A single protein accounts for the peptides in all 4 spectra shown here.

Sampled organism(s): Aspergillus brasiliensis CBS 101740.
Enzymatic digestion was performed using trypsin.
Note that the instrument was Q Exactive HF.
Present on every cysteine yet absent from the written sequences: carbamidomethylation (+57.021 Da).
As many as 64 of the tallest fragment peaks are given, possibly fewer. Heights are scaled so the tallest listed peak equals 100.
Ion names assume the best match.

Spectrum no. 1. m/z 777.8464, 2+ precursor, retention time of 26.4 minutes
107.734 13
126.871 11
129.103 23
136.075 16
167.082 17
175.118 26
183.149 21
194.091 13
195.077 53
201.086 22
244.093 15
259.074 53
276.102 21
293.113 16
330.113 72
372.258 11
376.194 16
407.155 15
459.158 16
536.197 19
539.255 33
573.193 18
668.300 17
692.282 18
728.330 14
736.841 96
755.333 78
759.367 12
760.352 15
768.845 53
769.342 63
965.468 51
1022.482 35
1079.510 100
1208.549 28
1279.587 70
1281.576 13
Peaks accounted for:
175.118: y1 +R
376.194: y3 +SN
539.255: y4 +Y
668.300: y5 +E
755.333: y6 +S
965.468: y8 +PI
1022.482: y9 +G
1079.510: y10 +G
1208.549: y11 +E
1279.587: y12 +A
276.102: b2 +QM[+15.9949]
259.074: b2-NH3
330.113: b3-NH3
459.158: b4-NH3
573.193: b6-NH3
768.845: prec-H2O++
769.342: prec-NH3++
201.086: internal-AE
244.093: internal-EGG
293.113: internal-EY
136.075: Imm-Y
Best match: QM[+15.9949]AEGGPISEYSNR, probability 0.99

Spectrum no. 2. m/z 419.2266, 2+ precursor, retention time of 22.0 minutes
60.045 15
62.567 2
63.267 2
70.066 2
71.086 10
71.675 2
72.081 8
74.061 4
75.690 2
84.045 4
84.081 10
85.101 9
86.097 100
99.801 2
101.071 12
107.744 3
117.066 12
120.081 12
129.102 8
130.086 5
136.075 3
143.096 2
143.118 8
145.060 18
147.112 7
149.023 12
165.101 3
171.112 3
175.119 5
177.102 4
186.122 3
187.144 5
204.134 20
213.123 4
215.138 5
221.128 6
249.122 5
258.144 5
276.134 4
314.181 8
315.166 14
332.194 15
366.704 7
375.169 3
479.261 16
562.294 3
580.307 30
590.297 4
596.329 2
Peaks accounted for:
147.112: y1 +K
204.134: y2 +G
332.194: y3 +Q
479.261: y4 +F
580.307: y5 +T
145.060: b2 +SG
258.144: b3 +L
129.102: y1-H2O
130.086: y1-NH3
186.122: y2-H2O
314.181: y3-H2O
315.166: y3-NH3
562.294: y5-H2O
366.704: y7-H2O++
60.045: a1
117.066: a2
143.118: internal-GL-CO
171.112: internal-GL
187.144: internal-LT-CO
215.138: internal-LT
221.128: internal-TF-CO
249.122: internal-TF
276.134: internal-FQ
74.061: Imm-T
84.045: Imm-Q-NH3
84.081: Imm-K-NH3
86.097: Imm-L/I
101.071: Imm-Q
120.081: Imm-F
Best match: SGLTFQGK, probability 0.99

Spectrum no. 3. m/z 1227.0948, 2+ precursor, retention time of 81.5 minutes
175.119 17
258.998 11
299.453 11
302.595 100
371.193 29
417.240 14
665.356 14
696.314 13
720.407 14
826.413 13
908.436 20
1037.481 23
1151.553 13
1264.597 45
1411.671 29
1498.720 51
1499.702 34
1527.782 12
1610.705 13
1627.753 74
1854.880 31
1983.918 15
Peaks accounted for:
175.119: y1 +R
417.240: y3 +IE
665.356: y5 +TF
908.436: y7 +NE
1037.481: y8 +E
1264.597: y10 +NI
1411.671: y11 +F
1498.720: y12 +S
1627.753: y13 +E
1854.880: y15 +NI
1983.918: y16 +E
371.193: b4
826.413: b8
1610.705: y13-NH3
696.314: b7-NH3
Best match: VGVDVENIESFNIENETFIER, probability 0.99

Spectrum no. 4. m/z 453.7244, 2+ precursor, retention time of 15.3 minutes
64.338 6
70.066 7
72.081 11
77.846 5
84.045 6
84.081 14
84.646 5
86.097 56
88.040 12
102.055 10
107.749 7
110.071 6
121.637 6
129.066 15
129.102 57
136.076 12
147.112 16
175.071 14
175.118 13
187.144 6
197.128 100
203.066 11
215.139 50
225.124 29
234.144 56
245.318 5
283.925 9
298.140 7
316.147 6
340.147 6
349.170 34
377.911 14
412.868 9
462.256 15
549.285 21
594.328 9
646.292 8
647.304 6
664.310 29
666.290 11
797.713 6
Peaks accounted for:
147.112: y1 +K
234.144: y2 +S
349.170: y3 +D
462.256: y4 +I
549.285: y5 +S
664.310: y6 +D
129.102: y1-H2O
225.124: b2-H2O
340.147: b3-H2O
102.055: a1
215.139: a2
175.071: internal-DS-CO
203.066: internal-DS
298.140: internal-IDS-H2O
316.147: internal-IDS
84.045: Imm-E-H2O
84.081: Imm-K-NH3
86.097: Imm-L/I
88.040: Imm-D
Best match: EIDSIDSK, probability 0.99

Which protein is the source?
Fatty acid synthase subunit alpha (ASPBRDRAFT_205359, A0A1L9UUG5).